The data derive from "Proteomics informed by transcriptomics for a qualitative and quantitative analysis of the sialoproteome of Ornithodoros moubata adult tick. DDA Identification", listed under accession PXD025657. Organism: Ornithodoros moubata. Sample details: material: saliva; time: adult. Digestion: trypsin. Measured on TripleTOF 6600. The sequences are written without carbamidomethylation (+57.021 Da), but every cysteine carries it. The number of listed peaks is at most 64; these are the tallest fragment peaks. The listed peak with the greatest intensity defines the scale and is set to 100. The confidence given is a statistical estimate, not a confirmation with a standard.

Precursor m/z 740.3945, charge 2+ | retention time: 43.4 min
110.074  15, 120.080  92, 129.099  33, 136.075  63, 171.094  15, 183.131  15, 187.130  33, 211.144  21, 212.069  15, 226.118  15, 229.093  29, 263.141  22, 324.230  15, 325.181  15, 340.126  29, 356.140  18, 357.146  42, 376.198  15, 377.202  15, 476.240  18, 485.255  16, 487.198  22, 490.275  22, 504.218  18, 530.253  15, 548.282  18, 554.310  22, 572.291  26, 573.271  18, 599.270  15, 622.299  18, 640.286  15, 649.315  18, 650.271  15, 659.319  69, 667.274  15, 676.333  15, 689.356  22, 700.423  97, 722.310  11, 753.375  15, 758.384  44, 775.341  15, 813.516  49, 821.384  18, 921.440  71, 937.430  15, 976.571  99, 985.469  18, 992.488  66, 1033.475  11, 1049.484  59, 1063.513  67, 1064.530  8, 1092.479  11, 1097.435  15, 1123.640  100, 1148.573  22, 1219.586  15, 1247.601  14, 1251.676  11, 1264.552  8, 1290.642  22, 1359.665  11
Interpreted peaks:
ion	m/z
imm(F)	120.08
imm(Y)	136.08
b2-NH3	212.07
b2	229.09
internal IPL	324.23
b3-NH3	340.13
b3	357.15
y3	377.20
b4-NH3	487.20
b4	504.22
b5	667.27
y6	700.42
y7	813.52
y8	976.57
y9	1123.64
y10	1251.68
Top hit: NNQFYIPLLTEK (high, 99%)
Modified residues: none
Chemical formula: C69H106N16O20
Error: -1.7 ppm
Intensity explained: 39%
Backbone bonds with an ion: 6 of 11
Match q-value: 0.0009
Taxon: Ornithodoros moubata